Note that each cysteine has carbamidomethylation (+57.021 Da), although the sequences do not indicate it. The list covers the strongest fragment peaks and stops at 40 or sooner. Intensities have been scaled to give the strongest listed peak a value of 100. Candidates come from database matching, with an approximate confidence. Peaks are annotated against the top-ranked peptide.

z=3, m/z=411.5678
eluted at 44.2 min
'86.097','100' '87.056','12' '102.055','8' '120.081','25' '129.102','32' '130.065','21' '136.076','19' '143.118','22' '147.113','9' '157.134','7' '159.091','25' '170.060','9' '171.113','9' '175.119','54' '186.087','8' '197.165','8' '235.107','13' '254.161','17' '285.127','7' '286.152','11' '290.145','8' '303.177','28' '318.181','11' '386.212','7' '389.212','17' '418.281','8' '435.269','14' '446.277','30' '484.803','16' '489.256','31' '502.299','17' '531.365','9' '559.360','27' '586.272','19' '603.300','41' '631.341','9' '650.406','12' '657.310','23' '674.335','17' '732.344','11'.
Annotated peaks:
175.119,y1 +R
303.177,y2 +Q
489.256,y3 +W
603.300,y4 +N
674.335,y5 +A
446.277,b4
559.360,b5 +L
286.152,y2-NH3
586.272,y4-NH3
657.310,y5-NH3
418.281,a4
531.365,a5
143.118,internal GL-CO
171.113,internal GL
186.087,internal AN
318.181,internal FGL
86.097,Imm-L/I
87.056,Imm-N
120.081,Imm-F
159.091,Imm-W
Peptide matches:
1) KFGLLANWQR - confident
PTMs: none; Calculated monoisotopic mass: 1231.6826 Da; Matched intensity: 66%

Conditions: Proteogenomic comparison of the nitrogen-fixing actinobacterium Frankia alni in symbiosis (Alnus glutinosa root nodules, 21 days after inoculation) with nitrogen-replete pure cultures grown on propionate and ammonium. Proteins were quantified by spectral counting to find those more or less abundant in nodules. Enzyme used for proteolysis: trypsin. Instrument: Q Exactive HF.